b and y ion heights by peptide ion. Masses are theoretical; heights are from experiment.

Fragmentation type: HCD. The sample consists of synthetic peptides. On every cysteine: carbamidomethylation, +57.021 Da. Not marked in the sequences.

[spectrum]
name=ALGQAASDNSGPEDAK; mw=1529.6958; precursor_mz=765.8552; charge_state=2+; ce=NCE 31
# Product m/z | Intensity | ion
147.113 | 81 | y_1
185.128 | 68 | b_2
218.150 | 45 | y_2
242.150 | 20 | b_3
333.177 | 19 | y_3
370.208 | 24 | b_4
441.246 | 29 | b_5
462.219 | 5 | y_4
512.283 | 3 | b_6
559.272 | 35 | y_5
599.315 | 7 | b_7
616.294 | 39 | y_6
703.326 | 23 | y_7
730.337 | 18 | y_15++
817.369 | 27 | y_8
932.396 | 27 | y_9
1019.428 | 88 | y_10
1090.465 | 100 | y_11
1161.502 | 83 | y_12
1346.582 | 14 | y_14

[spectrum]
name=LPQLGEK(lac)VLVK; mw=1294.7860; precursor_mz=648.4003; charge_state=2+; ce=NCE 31
# Product m/z | Intensity | ion
147.113 | 70 | y_1
211.144 | 35 | b_2
246.181 | 19 | y_2
339.203 | 57 | b_3
359.265 | 20 | y_3
394.250 | 9 | y_6++
419.737 | 1 | b_7++
422.761 | 2 | y_7++
458.334 | 11 | y_4
479.303 | 1 | y_8++
509.308 | 3 | b_5
543.332 | 3 | y_9++
591.858 | 100 | y_10++
638.351 | 2 | b_6
658.450 | 10 | y_5
787.492 | 2 | y_6
838.467 | 5 | b_7
844.514 | 73 | y_7
937.535 | 19 | b_8
957.598 | 59 | y_8
1050.619 | 9 | b_9
1085.656 | 25 | y_9
1149.688 | 5 | b_10
1182.709 | 4 | y_10

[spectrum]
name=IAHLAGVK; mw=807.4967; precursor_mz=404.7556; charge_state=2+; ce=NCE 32
# Product m/z | Intensity | ion
147.113 | 37 | y_1
185.128 | 13 | b_2
244.166 | 6 | y_5++
246.181 | 7 | y_2
303.203 | 4 | y_3
312.695 | 100 | y_6++
322.187 | 33 | b_3
348.214 | 45 | y_7++
374.240 | 13 | y_4
435.271 | 4 | b_4
487.324 | 35 | y_5
563.330 | 9 | b_6
624.383 | 29 | y_6
695.420 | 30 | y_7

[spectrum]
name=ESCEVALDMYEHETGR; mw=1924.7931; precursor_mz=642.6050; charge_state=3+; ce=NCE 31
# Product m/z | Intensity | ion
175.119 | 77 | y_1
217.082 | 18 | b_2
232.140 | 7 | y_2
333.188 | 35 | y_3
377.113 | 13 | b_3
446.201 | 28 | y_7++
462.231 | 33 | y_4
506.155 | 2 | b_4
511.722 | 43 | y_8++
569.235 | 28 | y_9++
599.290 | 60 | y_5
605.224 | 1 | b_5
625.777 | 38 | y_10++
661.296 | 100 | y_11++
710.830 | 35 | y_12++
728.332 | 46 | y_6
775.351 | 25 | y_13++
855.367 | 4 | y_14++
891.396 | 48 | y_7
904.372 | 5 | b_8
1022.436 | 32 | y_8
1137.463 | 38 | y_9
1250.547 | 16 | y_10
1321.584 | 7 | y_11

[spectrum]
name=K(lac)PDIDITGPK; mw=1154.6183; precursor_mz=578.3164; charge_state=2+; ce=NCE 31
# Product m/z | Intensity | ion
147.113 | 47 | y_1
244.166 | 19 | y_2
298.176 | 22 | b_2
301.187 | 17 | y_3
321.161 | 1 | b_5++
402.235 | 24 | y_4
413.203 | 32 | b_3
456.737 | 1 | b_8++
478.258 | 45 | y_9++
515.319 | 23 | y_5
526.287 | 14 | b_4
630.346 | 18 | y_6
641.314 | 15 | b_5
743.430 | 14 | y_7
855.446 | 3 | b_7
858.457 | 42 | y_8
912.467 | 5 | b_8
955.509 | 100 | y_9

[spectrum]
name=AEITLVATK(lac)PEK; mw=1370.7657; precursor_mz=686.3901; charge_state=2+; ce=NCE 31
# Product m/z | Intensity | ion
147.113 | 67 | y_1
201.087 | 100 | b_2
276.155 | 18 | y_2
314.171 | 22 | b_3
373.208 | 47 | y_3
415.219 | 17 | b_4
573.324 | 29 | y_4
674.372 | 11 | y_5
745.409 | 38 | y_6
844.477 | 19 | y_7
957.562 | 15 | y_8
999.572 | 1 | b_9
1058.609 | 16 | y_9
1225.667 | 1 | b_11

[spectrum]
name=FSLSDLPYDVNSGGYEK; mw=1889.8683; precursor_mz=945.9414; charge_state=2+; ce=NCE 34
# Product m/z | Intensity | ion
147.113 | 11 | y_1
235.108 | 22 | b_2
276.155 | 5 | y_2
348.192 | 4 | b_3
435.224 | 4 | b_4
439.219 | 3 | y_3
496.240 | 8 | y_4
550.251 | 12 | b_5
553.262 | 16 | y_5
614.778 | 5 | y_11++
640.294 | 25 | y_6
754.337 | 33 | y_7
853.405 | 19 | y_8
968.432 | 18 | y_9
1131.495 | 14 | y_10
1228.548 | 100 | y_11
1341.632 | 9 | y_12
1456.659 | 6 | y_13
1543.691 | 5 | y_14

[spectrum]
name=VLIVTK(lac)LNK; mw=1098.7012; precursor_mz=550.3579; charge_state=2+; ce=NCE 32
# Product m/z | Intensity | ion
147.113 | 38 | y_1
213.160 | 100 | b_2
261.156 | 20 | y_2
326.244 | 12 | b_3
374.240 | 13 | y_3
387.740 | 2 | y_6++
574.356 | 8 | y_4
675.404 | 43 | y_5
726.476 | 1 | b_6
774.472 | 50 | y_6
887.556 | 65 | y_7
1000.640 | 7 | y_8